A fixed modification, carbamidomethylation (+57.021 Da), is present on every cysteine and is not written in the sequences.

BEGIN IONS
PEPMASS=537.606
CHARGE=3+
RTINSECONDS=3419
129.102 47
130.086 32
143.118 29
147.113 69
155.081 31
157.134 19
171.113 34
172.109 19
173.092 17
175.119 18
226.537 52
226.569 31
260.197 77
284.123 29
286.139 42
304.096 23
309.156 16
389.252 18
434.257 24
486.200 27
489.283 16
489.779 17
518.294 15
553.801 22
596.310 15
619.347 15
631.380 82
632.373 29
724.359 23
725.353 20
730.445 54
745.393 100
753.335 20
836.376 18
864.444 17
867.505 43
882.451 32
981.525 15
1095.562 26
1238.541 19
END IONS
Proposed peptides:
#1 LGDMVNVHPCLDIK (firm)
Backbone bonds with an ion: 8 of 13 | Observed mass: 1609.796 Da
Annotated peaks:
ion	m/z
y1	147.113
y2	260.197
y6	745.393
y7	882.451
y8	981.525
y9	1095.562
b2	171.113
b3	286.139
y1-H2O	129.102
y1-NH3	130.086
y7-H2O	864.444
a2	143.118
int GDM	304.096
int PCLD	486.200
Likely co-fragmented peptide: QATAIEQHVLETLR (3+, m/z 536.96): y1 175.119, y3 389.252, y4 518.294, y5 631.380, y6 730.445, y7 867.505

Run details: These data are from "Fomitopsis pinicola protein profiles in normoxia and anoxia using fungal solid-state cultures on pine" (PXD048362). Species of origin: Fomitopsis pinicola. Enzymatic digestion was performed using trypsin. Instrument | Orbitrap Exploris 480.